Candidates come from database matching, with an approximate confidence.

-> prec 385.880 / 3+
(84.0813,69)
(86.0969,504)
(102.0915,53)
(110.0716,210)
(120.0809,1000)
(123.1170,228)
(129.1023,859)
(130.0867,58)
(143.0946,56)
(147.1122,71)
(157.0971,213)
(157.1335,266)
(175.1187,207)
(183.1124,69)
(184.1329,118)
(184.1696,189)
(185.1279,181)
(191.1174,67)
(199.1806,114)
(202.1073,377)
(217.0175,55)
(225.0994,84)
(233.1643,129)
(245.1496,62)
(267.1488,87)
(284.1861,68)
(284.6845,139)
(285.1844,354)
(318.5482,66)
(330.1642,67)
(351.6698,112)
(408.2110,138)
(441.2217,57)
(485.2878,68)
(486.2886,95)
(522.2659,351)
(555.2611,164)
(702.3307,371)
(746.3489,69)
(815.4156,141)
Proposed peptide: GVALIFNHER
Confidence: 0.99
Formula: C52H82N16O14
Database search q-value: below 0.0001
Species: Mus musculus
Precursor neutral mass: 1154.618 Da
Order taken from the database: G1-V2, A3-L4, H8-E9
Fragment ions: 86.0969 [Imm-L/I], 110.0716 [Imm-H], 120.0809 [Imm-F], 129.1023 [a2], 157.0971 [b2], 157.1335 [int. AL-CO], 175.1187 [y1], 185.1279 [int. AL], 351.6698 [y5^2], 408.2110 [y6^2], 441.2217 [y3], 555.2611 [y4], 702.3307 [y5], 815.4156 [y6]

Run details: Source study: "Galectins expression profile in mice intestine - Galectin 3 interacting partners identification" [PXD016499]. Taxonomy: Mus musculus. Sample details: strain: C57BL/6; material: jejunum enterocytes. The protein sample was treated with trypsin for digestion. The technique used to fragment the peptides was HCD.